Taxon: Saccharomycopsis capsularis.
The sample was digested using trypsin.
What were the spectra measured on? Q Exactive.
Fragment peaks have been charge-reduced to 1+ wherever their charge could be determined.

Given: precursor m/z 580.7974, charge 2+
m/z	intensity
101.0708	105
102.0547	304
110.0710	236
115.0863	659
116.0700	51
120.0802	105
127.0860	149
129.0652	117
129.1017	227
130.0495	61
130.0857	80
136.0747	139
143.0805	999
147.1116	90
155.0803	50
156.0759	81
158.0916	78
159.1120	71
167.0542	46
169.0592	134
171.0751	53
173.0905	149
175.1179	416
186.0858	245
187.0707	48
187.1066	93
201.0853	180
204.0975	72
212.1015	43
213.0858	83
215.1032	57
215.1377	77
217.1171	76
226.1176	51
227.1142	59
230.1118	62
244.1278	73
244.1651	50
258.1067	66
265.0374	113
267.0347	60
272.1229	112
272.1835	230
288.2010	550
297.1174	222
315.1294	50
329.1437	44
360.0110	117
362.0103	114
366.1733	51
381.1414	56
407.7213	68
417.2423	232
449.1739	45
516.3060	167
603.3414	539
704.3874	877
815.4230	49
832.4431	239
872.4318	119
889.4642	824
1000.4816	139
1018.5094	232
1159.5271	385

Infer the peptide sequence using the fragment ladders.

With a charge of 2+, the precursor at m/z 580.7974 amounts to 1159.580 Da as a neutral molecule.

From a start of water plus a proton (19.018), the y ions read from the C-terminal end:
y1 175.1179: +156.1001 = R
y2 288.2010: +113.0831 = L/I
y3 417.2423: +129.0413 = E
y4 516.3060: +99.0637 = V
y5 603.3414: +87.0354 = S
y6 704.3874: +101.0460 = T
y7 832.4431: +128.0557 = Q
y8 889.4642: +57.0211 = G
y9 1018.5094: +129.0452 = E
Beyond the last y ion, up to the whole peptide (MH+): 142.08 = a mass that would fit A + A

With a proton (1.007) as the starting point, the b ladder from the N-terminus reads:
b2 143.0805: +142.0732 = a mass that would fit A + A
b3 272.1229: +129.0424 = E
b4 329.1437: +57.0208 = G

Combined: (142.0732 Da)EGQTSVELR. These steps give only the mass of each gap. L is written for L/I.

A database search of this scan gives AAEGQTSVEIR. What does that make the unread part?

142.0732: AA, 142.074 by calculation
Total: 1159.583 Da calculated, 1159.580 Da from the precursor.

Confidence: 0.99
Annotation:
y(1)	175.1179
y(2)	288.2010
y(3)	417.2423
y(4)	516.3060
y(5)	603.3414
y(6)	704.3874
y(7)	832.4431
y(8)	889.4642
y(9)	1018.5094
b(2)	143.0805
b(3)	272.1229
b(4)	329.1437
y(1)-NH3	158.0916
y(7)-NH3	815.4230
y(7)-H2O²⁺	407.7213
y(8)-NH3	872.4318
a(2)	115.0863
a(3)	244.1278
internal SV-CO	159.1120
internal EG-H2O	169.0592
internal AE-CO	173.0905
internal GQ	186.0858
internal EG	187.0707
internal SV	187.1066
internal AE	201.0853
internal QT-H2O	212.1015
internal QT	230.1118
internal AEG	258.1067
internal EGQ-H2O	297.1174
internal EGQ	315.1294
imm Q	101.0708
imm E	102.0547